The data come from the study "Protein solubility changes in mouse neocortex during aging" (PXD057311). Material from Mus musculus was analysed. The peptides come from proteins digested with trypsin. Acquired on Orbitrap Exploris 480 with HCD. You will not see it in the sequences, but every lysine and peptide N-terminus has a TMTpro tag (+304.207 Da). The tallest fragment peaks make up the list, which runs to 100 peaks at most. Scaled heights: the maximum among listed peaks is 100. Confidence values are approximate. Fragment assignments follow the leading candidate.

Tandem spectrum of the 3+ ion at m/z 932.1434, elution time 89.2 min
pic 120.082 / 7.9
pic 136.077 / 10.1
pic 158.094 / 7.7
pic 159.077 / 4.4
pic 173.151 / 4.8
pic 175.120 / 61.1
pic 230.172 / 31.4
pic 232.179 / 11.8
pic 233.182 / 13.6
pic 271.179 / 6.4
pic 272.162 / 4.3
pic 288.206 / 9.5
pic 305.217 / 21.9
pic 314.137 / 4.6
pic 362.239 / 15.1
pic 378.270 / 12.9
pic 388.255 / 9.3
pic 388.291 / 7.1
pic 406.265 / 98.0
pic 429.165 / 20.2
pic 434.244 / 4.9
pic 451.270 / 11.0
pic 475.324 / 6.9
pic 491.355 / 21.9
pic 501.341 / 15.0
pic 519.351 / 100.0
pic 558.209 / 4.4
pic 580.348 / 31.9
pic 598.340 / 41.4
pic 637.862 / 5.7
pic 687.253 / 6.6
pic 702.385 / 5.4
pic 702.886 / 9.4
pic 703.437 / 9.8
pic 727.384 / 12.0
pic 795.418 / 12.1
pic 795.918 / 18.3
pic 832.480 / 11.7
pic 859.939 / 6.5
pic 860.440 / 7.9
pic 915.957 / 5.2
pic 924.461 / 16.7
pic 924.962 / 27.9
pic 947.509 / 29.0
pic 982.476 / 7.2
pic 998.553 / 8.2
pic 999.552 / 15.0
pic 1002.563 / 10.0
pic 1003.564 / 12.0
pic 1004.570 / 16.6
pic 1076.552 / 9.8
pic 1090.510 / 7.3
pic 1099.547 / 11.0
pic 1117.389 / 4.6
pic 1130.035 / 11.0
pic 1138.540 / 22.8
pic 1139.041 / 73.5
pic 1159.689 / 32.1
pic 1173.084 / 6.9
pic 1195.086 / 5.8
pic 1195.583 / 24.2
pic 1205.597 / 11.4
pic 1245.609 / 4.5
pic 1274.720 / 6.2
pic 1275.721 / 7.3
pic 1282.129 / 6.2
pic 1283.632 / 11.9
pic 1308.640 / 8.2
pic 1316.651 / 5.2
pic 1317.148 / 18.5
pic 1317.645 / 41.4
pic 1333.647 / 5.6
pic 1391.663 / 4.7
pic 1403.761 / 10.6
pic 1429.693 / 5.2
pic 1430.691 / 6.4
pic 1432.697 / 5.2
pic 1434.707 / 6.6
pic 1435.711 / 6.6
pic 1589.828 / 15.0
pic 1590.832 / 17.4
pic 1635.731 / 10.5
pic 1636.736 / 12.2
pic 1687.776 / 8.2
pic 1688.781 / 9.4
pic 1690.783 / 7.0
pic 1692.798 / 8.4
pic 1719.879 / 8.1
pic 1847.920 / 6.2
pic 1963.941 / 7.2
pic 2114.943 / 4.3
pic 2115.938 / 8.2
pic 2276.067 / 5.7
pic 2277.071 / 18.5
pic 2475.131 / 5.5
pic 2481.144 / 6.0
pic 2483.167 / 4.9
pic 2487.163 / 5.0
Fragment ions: 175.120 y1 +R, 288.206 y2 +L, 451.270 y3 +Y, 598.340 y4 +F, 727.384 y5 +E, 1159.689 y6 +K, 580.348 y6^2+, 1274.720 y7 +D, 637.862 y7^2+, 1403.761 y8 +E, 702.385 y8^2+, 1589.828 y10 +GE, 795.418 y10^2+, 859.939 y11^2+ +E, 1847.920 y12 +E, 924.461 y12^2+, 2276.067 y16, 1138.540 y16^2+, 1195.086 y17^2+ +L, 406.265 b1 +T, 519.351 b2 +L, 703.437 b4 +PS, 832.480 b5 +E, 947.509 b6 +D, 1076.552 b7 +E, 1205.597 b8 +E, 1391.663 b10 +GE, 1635.731 b12 +ED, 158.094 y1-NH3, 271.179 y2-NH3, 434.244 y3-NH3, 1130.035 y16-NH3^2+, 501.341 b2-H2O, 1245.609 b16-NH3^2+, 378.270 a1, 491.355 a2, 314.137 internal-PSE, 429.165 internal-PSED, 558.209 internal-PSEDE, 687.253 internal-PSEDEE, 120.082 F immonium, 136.077 Y immonium, 305.217 whole tag, 795.918 y10^2+ M+1, 860.440 y11^2+ M+1, 924.962 y12^2+ M+1, 1275.721 y7 M+1, 1590.832 y10 M+1, 1636.736 b12 M+1
Sequences that fit:
  TLPSEDEEGEEDKEFYLR [confident, 99%]
PTMs: only the fixed ones
Calculated monoisotopic mass: 2793.3842 Da
Error: +8.7 ppm
Intensity explained: 61%
Backbone bonds with an ion: 15 of 17
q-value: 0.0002
Protein match: Nesprin-1 (Syne1, Q6ZWR6)
Residues: 8305-8322
Organism: Mus musculus
Residues whose order the peaks leave open: P3-S4, G9-E10